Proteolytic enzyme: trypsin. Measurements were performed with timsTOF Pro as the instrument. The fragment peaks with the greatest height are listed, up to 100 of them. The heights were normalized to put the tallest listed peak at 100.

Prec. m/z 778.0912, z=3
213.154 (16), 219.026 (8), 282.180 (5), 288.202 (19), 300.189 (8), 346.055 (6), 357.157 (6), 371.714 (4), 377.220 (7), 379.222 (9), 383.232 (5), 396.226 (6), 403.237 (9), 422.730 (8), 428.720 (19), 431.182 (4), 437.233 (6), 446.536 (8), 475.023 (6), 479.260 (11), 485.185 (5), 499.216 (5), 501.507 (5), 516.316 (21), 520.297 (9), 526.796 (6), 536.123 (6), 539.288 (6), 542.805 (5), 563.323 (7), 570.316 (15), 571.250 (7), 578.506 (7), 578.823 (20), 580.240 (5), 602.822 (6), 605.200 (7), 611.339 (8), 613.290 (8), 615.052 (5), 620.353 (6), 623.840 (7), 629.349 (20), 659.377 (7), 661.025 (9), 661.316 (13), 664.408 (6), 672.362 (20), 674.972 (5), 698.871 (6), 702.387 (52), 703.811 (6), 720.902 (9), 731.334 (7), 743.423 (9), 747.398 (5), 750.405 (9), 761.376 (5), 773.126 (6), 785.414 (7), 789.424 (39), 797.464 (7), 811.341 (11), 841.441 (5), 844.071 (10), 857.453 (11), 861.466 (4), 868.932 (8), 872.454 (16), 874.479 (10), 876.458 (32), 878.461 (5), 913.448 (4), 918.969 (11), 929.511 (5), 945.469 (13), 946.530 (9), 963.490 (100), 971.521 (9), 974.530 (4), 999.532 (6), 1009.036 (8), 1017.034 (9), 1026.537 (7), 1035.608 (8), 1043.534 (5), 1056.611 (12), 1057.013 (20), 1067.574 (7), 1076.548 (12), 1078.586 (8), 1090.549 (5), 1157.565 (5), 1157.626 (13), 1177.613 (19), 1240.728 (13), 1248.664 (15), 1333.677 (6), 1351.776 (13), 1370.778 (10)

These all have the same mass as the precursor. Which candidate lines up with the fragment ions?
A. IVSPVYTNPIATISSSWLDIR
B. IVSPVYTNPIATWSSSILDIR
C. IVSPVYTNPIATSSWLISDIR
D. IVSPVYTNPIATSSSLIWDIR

Which one? A, IVSPVYTNPIATISSSWLDIR. Counting the matched b and y ions gives 15 for A, 11 for B, 10 for C and 11 for D.

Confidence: secure
Assignments:
- 963.49: y8
- 702.39: y5
- 789.42: y6
- 876.46: y7
- 516.32: y4
- 672.36: y12-H2O^2+
- 1177.61: y10
- 288.20: y2
- 1248.66: y11
- 1351.78: b13-H2O
- 945.47: y8-H2O
- 857.45: b8-NH3
- 918.97: y16^2+
- 874.48: b8
- 971.52: b9
- 403.24: y3
- 1017.03: y18^2+
- 720.90: y13-H2O^2+
- 300.19: b3
- 659.38: b6
- 1067.57: b10-NH3
- 396.23: internal NPIA
- 383.23: internal VSPV
- 282.18: b3-H2O